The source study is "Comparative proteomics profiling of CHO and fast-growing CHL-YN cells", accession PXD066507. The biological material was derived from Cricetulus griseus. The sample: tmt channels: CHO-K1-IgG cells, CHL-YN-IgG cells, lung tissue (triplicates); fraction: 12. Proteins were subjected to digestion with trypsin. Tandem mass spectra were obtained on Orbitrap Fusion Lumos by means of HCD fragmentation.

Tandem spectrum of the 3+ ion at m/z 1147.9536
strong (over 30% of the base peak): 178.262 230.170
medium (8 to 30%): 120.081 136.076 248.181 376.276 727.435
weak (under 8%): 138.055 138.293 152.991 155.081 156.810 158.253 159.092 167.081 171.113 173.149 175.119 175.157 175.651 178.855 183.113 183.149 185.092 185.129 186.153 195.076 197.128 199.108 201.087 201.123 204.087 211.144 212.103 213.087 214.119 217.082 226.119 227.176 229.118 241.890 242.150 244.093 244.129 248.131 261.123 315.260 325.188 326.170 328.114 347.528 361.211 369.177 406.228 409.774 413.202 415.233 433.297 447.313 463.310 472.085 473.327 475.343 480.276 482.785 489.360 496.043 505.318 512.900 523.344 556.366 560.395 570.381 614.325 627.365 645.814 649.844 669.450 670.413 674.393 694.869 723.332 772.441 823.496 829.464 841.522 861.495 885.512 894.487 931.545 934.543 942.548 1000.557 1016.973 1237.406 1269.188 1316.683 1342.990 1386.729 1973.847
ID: (tmt)-TGPAATTLSDTAAAETLIDSSEVAVIGFFK(tmt), probability 90%
Formula: C148[13C]8H251N33[15N]2O51
Bond coverage: 8 of 29
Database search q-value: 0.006
Order not fixed by the main ion series: T1-A5, S9-A12, A13-I26
Assigned peaks: 230.170 -> tag ion; 376.276 -> y1; 120.081 -> immonium F; 727.435 -> y4; 942.548 -> b8; 829.464 -> b7; 523.344 -> y2; 670.413 -> y3; 627.365 -> b5; 823.496 -> y5-NH3; 1316.683 -> b12